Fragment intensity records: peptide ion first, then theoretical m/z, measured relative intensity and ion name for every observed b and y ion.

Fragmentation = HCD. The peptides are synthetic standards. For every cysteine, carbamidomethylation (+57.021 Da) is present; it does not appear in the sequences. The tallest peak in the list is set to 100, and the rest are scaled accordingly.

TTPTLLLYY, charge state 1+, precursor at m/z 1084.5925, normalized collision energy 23
345.14/5.00 <y2>, 401.20/2.50 <b4>, 458.23/2.50 <y3>, 514.29/18.75 <b5>, 571.31/7.50 <y4>
627.37/70.02 <b6>, 684.40/6.25 <y5>, 740.46/100.00 <b7>, 882.50/58.74 <y7>, 903.52/76.27 <b8>

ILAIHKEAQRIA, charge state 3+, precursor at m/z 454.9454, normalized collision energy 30
227.18/4.04 <b2>, 298.21/4.04 <b3>, 359.24/2.02 <y3>, 408.24/8.08 <y7²⁺>, 476.77/100.00 <y8²⁺>
487.30/4.04 <y4>, 533.31/33.33 <y9²⁺>, 558.34/11.11 <y5>, 580.85/2.02 <b10²⁺>, 687.38/24.24 <y6>
815.47/24.24 <y7>, 952.53/6.06 <y8>

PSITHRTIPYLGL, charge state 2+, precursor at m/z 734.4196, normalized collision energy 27
132.10/8.70 <y1>, 185.09/13.05 <b2>, 189.12/13.05 <y2>, 298.18/8.70 <b3>, 302.21/13.05 <y3>
399.22/4.35 <b4>, 453.76/30.44 <b8²⁺>, 502.29/30.44 <b9²⁺>, 562.32/69.58 <y5>, 583.82/95.65 <b10²⁺>
640.36/91.31 <b11²⁺>, 668.87/47.83 <b12²⁺>, 685.89/8.70 <y12²⁺>, 692.38/8.70 <b6>, 793.43/8.70 <b7>
906.52/100.00 <b8>, 932.56/8.70 <y8>, 1069.62/17.40 <y9>, 1166.63/26.10 <b10>, 1170.66/21.74 <y10>
1279.72/8.70 <b11>, 1283.75/4.35 <y11>

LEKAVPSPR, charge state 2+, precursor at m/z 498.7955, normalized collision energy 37
175.12/7.00 <y1>, 243.13/7.00 <b2>, 272.17/5.00 <y2>, 359.20/3.00 <y3>, 371.23/3.00 <b3>
377.73/13.00 <y7²⁺>, 442.27/16.00 <b4>, 456.26/100.00 <y4>, 541.33/4.00 <b5>, 555.32/36.01 <y5>
626.36/75.00 <y6>, 754.46/35.01 <y7>, 883.50/6.00 <y8>

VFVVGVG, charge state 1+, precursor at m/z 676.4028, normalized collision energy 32
175.11/10.00 <y2>, 232.13/7.00 <y3>, 247.14/100.00 <b2>, 331.20/12.00 <y4>, 346.21/73.00 <b3>
445.28/3.00 <b4>, 502.30/29.00 <b5>, 601.37/4.00 <b6>

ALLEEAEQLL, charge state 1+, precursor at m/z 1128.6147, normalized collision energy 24
298.21/2.00 <b3>, 373.24/3.00 <y3>, 427.26/4.00 <b4>, 502.29/3.00 <y4>, 556.30/13.00 <b5>
573.32/4.00 <y5>, 627.33/26.00 <b6>, 702.37/5.00 <y6>, 756.38/37.01 <b7>, 831.41/3.00 <y7>
884.44/79.00 <b8>, 944.49/3.00 <y8>, 997.52/100.00 <b9>

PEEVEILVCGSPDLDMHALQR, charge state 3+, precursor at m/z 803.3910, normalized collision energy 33
175.12/18.01 <y1>, 227.10/64.01 <b2>, 303.18/13.00 <y2>, 312.68/7.00 <y5²⁺>, 356.15/100.00 <b3>
378.20/5.00 <y6²⁺>, 416.26/16.00 <y3>, 455.21/42.99 <b4>, 487.30/39.99 <y4>, 492.26/15.00 <y8²⁺>
549.77/3.00 <y9²⁺>, 584.26/60.99 <b5>, 598.30/66.02 <y10²⁺>, 624.36/37.01 <y5>, 641.81/10.00 <y11²⁺>
670.32/14.00 <y12²⁺>, 697.34/56.01 <b6>, 750.34/36.01 <y13²⁺>, 755.40/54.98 <y6>, 799.87/15.00 <y14²⁺>
810.42/31.01 <b7>, 856.42/15.00 <y15²⁺>, 870.43/39.99 <y7>, 909.49/7.00 <b8>, 977.48/2.00 <y17²⁺>
983.51/30.00 <y8>, 1098.54/14.00 <y9>, 1195.59/85.01 <y10>, 1282.62/11.00 <y11>, 1339.64/34.01 <y12>
1499.67/23.00 <y13>, 1598.74/6.00 <y14>

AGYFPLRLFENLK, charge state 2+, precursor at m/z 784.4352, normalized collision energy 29
147.11/77.98 <y1>, 260.20/40.99 <y2>, 292.13/100.00 <b3>, 374.24/39.99 <y3>, 439.20/16.00 <b4>
503.28/18.01 <y4>, 536.25/4.00 <b5>, 565.34/56.98 <y9²⁺>, 597.82/11.00 <b10²⁺>, 638.87/42.99 <y10²⁺>
649.33/6.00 <b6>, 650.35/12.00 <y5>, 654.84/32.01 <b11²⁺>, 711.38/17.00 <b12²⁺>, 720.41/21.00 <y11²⁺>
748.92/21.00 <y12²⁺>, 763.43/12.00 <y6>, 805.44/11.00 <b7>, 918.52/14.00 <b8>, 919.54/11.00 <y7>
1032.62/5.00 <y8>, 1065.59/18.01 <b9>, 1129.67/77.98 <y9>, 1194.63/46.00 <b10>, 1276.74/11.00 <y10>
1308.67/58.98 <b11>, 1421.76/46.00 <b12>, 1439.80/9.00 <y11>

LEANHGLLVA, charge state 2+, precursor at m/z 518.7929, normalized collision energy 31
189.12/29.00 <y2>, 243.13/11.00 <b2>, 302.21/1.00 <y3>, 311.65/2.00 <b6²⁺>, 368.19/11.00 <b7²⁺>
424.73/6.00 <b8²⁺>, 565.27/6.00 <b5>, 609.37/1.00 <y6>, 622.29/16.00 <b6>, 735.38/75.00 <b7>
794.45/7.00 <y8>, 848.46/100.00 <b8>, 923.49/3.00 <y9>, 947.53/6.00 <b9>